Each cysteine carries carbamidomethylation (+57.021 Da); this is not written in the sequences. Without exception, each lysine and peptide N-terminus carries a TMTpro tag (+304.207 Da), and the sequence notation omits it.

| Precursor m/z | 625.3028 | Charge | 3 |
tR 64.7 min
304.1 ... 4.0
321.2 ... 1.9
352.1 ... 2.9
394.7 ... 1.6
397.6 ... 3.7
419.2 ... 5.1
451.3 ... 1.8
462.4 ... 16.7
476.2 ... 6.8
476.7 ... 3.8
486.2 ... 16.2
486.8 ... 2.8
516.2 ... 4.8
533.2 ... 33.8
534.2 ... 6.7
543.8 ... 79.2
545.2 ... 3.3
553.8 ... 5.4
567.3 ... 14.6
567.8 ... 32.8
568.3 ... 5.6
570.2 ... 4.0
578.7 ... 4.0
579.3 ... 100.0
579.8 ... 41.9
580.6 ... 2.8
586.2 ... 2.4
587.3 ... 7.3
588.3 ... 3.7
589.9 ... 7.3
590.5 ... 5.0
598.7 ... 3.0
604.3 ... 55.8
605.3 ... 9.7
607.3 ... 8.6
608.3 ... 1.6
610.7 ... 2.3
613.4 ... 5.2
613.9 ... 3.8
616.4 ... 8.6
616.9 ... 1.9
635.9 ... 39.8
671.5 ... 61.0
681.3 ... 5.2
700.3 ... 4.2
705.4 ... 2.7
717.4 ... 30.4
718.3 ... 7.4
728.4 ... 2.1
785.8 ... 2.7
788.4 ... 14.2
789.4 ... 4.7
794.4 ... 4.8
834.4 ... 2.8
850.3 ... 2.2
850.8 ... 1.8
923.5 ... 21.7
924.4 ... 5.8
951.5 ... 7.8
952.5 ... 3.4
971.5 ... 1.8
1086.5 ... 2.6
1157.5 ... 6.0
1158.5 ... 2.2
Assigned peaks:
y2 +ER: 304.1
y3 +D: 419.2
y4 +N: 533.2
y5 +A: 604.3
y6 +L: 717.4
y7 +A: 788.4
y8 +Y: 951.5
y8++: 476.2
b3 +SEC: 681.3
b4 +L: 794.4
b5 +E: 923.5
b5++: 462.4
b6 +Y: 1086.5
b6++: 543.8
b7 +A: 1157.5
b7++: 579.3
b8++ +L: 635.9
b9++ +A: 671.5
b10++ +N: 728.4
y4-NH3: 516.2
y5-NH3: 587.3
y6-NH3: 700.3
y4 isotope: 534.2
y5 isotope: 605.3
y6 isotope: 718.3
y7 isotope: 789.4
b5 isotope: 924.4
y8 isotope: 952.5
b7 isotope: 1158.5
Plausible peptides:
1) SECLEYALANDER (very high, 99%)
Modified residues: only the fixed ones | Chemical formula: C72[13C]7H125N19[15N]2O29S | Error: +0.9 ppm | Source protein: Transcriptional regulator WhiB (whiB, A0ABY3WVM3) | Protein positions: 55-67 | Species: Streptomyces formicae | Neutral mass: 1872.887 Da | Order not fixed by the main ion series: S1-C3, E12-R13

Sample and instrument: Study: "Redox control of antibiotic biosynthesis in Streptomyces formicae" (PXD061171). The sample under study is from Streptomyces formicae. The sample: material: whole-cell biomass; medium: SFM agar; time: 5 days growth. Cleavage enzyme: trypsin. Fragmentation by CID; spectra measured on Orbitrap Eclipse. Expect fragment mass errors of up to 0.5 m/z.